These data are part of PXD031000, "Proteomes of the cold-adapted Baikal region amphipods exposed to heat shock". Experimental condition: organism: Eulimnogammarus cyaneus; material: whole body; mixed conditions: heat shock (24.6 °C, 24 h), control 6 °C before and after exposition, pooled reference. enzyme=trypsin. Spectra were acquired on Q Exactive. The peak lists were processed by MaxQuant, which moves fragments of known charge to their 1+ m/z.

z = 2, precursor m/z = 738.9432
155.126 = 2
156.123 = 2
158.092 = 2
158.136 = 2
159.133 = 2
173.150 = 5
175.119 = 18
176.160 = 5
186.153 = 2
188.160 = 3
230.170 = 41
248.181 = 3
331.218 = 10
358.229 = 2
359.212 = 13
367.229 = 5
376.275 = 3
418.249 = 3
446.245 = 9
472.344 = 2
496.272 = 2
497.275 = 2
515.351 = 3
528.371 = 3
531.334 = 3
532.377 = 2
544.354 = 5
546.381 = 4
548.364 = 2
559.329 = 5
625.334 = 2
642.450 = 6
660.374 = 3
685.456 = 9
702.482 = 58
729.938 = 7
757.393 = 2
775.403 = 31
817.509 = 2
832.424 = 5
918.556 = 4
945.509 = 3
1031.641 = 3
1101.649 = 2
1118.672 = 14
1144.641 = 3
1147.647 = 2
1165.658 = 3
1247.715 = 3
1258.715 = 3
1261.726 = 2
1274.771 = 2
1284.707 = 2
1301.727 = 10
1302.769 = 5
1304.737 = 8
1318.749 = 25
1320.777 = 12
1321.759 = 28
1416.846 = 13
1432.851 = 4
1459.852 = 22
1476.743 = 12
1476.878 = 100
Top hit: [TMT6plex]-ESLTDGIK[TMT6plex]R (almost certain)
Calculated monoisotopic mass: 1475.8713 Da
Precursor error: +0.3 ppm
Explained intensity: 63%
Backbone bonds with an ion: 8 of 8
Precursor neutral mass: 1475.872 Da
Peak assignments:
* 1476.878 = parent
* 702.482 = y4
* 230.170 = cleaved tag
* 775.403 = b5
* 175.119 = y1
* 1118.672 = y8
* 359.212 = b1
* 331.218 = a1
* 685.456 = y4-NH3
* 446.245 = b2
* 729.938 = parent-H2O^2+
* 559.329 = b3
* 1302.769 = b8
* 832.424 = b6
* 918.556 = y6
* 531.334 = a3
* 660.374 = b4
* 528.371 = int GIK[TMT6plex]
* 945.509 = b7
* 1031.641 = y7
* 418.249 = a2
* 515.351 = y2-NH3
* 817.509 = y5
* 158.092 = y1-NH3
* 532.377 = y2
* 757.393 = b5-H2O
* 1101.649 = y8-NH3
* 1274.771 = a8